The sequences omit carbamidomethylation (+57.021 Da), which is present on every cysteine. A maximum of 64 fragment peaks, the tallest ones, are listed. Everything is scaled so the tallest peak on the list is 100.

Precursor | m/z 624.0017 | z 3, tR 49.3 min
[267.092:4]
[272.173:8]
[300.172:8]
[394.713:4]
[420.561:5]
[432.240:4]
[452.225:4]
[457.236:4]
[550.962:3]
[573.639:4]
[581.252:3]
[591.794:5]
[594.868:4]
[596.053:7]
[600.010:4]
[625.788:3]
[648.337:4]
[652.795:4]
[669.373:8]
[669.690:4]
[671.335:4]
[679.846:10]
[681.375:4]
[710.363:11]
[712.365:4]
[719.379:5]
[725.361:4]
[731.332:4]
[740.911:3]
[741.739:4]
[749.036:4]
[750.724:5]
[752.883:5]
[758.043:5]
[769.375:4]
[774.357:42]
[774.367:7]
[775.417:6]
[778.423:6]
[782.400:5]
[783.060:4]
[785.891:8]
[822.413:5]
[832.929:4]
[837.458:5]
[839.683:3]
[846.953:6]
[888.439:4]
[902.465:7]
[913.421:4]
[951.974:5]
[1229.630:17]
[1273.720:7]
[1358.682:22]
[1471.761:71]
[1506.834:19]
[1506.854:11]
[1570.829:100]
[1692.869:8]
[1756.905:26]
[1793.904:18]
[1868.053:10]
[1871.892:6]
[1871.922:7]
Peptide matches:
* IWVLEDVLKPGNM(+15.99)PSR: high
Share of listed intensity explained: 57% | Backbone bonds with an ion: 7 of 15 | Precursor neutral mass: 1868.983 Da | Residues the ladder does not order: D6-L8, P10-R16
Interpreted peaks: 774.357 y7, 902.465 y8, 1229.630 y11, 1358.682 y12, 679.846 y12++, 1471.761 y13, 1570.829 y14, 1756.905 y15, 300.172 b2, 710.363 y7-CH4SO, 671.335 y12-NH3++, 1506.834 y14-CH4SO, 837.458 b7-H2O, 272.173 a2

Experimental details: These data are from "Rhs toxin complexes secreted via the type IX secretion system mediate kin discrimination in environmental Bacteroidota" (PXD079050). Sample organism: Chryseobacterium nematophagum. Conditions of this sample: material: culture supernatant (secreted proteins); time: overnight culture; extract: TCA precipitation. The protease used was trypsin. MS used: timsTOF HT.